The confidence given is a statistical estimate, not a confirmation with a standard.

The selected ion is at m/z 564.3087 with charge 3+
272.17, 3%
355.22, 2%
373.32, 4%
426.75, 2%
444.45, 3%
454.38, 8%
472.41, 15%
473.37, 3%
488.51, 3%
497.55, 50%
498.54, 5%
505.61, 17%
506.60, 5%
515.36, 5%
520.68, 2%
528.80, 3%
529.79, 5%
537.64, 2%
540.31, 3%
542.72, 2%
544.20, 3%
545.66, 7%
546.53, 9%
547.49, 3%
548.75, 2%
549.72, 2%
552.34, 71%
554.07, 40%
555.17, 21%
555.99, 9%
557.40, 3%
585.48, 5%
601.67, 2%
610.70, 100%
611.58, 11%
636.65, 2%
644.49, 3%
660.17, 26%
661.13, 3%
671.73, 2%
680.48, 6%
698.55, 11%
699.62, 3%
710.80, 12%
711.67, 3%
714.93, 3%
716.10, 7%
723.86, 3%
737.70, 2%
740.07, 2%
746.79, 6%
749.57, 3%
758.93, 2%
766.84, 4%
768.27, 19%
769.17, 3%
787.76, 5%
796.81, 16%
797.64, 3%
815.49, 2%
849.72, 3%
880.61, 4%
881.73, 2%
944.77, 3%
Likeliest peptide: VGDTVLLPDHPGTTIR, 99%
PTMs: none | Monoisotopic mass: 1689.9050 Da | Error: -0.4 ppm | Intensity explained: 53% | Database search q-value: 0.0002 | Order not fixed by the main ion series: P8-H10, P11-R16
Annotation:
b3+	272.17
b4+	373.32
b5-H2O+	454.38
b5+	472.41
y9++	497.55
y10++	554.07
b6+	585.48
y11++	610.70
y6+	644.49
y12++	660.17
b7+	698.55
b7+ 13C	699.62
y13++	710.80
y14++	768.27
y15++	796.81

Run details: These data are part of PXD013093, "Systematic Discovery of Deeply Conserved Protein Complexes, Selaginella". The sample analysed here came from Selaginella moellendorffii. Sample conditions: run type: fraction series; material: green tissue; extract: native protein extract, size exclusion chromatography; fraction: SEC fraction 23. The peptides result from digestion with trypsin. Note that the instrument was Orbitrap Fusion Lumos. Fragment m/z values are accurate only to about 0.5.